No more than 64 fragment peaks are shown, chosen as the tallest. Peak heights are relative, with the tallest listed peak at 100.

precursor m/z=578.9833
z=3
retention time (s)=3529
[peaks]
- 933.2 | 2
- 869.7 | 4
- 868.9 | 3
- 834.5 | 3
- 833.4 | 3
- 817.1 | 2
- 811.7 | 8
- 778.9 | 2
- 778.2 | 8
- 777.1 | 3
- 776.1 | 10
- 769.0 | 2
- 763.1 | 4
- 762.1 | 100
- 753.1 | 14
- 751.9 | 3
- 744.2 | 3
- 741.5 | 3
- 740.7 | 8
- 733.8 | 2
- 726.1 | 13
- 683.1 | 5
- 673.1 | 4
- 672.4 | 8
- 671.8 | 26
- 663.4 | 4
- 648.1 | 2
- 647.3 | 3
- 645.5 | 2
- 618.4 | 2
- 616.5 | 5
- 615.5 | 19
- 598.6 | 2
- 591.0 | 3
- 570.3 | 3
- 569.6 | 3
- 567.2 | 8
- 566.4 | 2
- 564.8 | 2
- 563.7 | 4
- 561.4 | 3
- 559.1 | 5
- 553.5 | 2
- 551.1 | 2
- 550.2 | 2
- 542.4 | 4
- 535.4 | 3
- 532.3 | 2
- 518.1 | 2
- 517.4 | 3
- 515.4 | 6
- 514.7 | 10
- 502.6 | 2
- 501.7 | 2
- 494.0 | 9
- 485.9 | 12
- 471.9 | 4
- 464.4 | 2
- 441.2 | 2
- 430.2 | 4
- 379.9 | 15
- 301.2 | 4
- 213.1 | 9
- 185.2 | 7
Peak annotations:
m/z 185.2: a2+
m/z 213.1: b2+
m/z 514.7: b11-H2O++
m/z 591.0: y12++
m/z 618.4: y6+
m/z 647.3: y13++
m/z 683.1: y14++
m/z 753.1: y16-H2O++
m/z 762.1: y16++
Best match: IVGTAIIDAVAASTASPR + a sodium ion in place of a proton (+21.982 Da) (site open), long shot

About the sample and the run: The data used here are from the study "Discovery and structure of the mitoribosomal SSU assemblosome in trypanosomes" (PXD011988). The sample was obtained from Trypanosoma brucei brucei TREU927. Conditions of this sample: strain: TREU927; material: affinity-purified mitoribosomal small subunit assembly intermediate. Digest: trypsin. Analysis was carried out on LTQ Orbitrap Elite. Fragments were measured at unit resolution, so match them within 0.5 m/z.